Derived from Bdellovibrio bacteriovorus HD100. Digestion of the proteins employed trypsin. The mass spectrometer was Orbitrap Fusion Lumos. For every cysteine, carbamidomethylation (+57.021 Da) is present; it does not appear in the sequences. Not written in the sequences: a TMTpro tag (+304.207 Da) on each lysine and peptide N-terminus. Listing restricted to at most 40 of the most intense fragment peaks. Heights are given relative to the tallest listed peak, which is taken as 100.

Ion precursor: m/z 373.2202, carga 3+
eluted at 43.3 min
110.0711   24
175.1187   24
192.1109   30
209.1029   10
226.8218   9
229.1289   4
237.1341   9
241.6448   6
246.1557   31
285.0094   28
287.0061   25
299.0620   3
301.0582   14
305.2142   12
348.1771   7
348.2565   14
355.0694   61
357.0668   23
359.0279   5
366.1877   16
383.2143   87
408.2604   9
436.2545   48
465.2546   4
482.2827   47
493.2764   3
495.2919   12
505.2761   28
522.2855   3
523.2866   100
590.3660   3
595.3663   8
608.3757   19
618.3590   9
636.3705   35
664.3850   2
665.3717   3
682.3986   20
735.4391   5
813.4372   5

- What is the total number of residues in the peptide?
  7 residues in total.

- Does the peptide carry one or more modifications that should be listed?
  No reportable modification.

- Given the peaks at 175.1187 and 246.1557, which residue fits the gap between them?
  A residue mass of 71.0371, that of alanine (A), matches the observed gap of 71.0370.

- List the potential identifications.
  MSLVHAR (0.99)

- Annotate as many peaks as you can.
  110.0711: imm H, 175.1187: y1, 192.1109: y3 2+, 209.1029: internal-HA, 229.1289: y2-NH3, 237.1341: internal-VH, 241.6448: y4 2+, 246.1557: y2, 305.2142: intact tag, 366.1877: y3-NH3, 383.2143: y3, 408.2604: a1, 436.2545: b1, 465.2546: y4-NH3, 482.2827: y4, 495.2919: a2, 505.2761: b2-H2O, 523.2866: b2, 595.3663: y5, 608.3757: a3, 618.3590: b3-H2O, 636.3705: b3, 664.3850: y6-H2O, 665.3717: y6-NH3, 682.3986: y6, 735.4391: b4

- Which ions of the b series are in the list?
  b1, b2, b3 and b4.

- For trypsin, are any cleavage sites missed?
  No site was missed.

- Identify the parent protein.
  Delta-aminolevulinic acid dehydratase (hemB, Q6MHU2), residues 163 to 169.

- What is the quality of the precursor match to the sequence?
  The calculated m/z comes out at 373.2206, for an error of -1.0 ppm.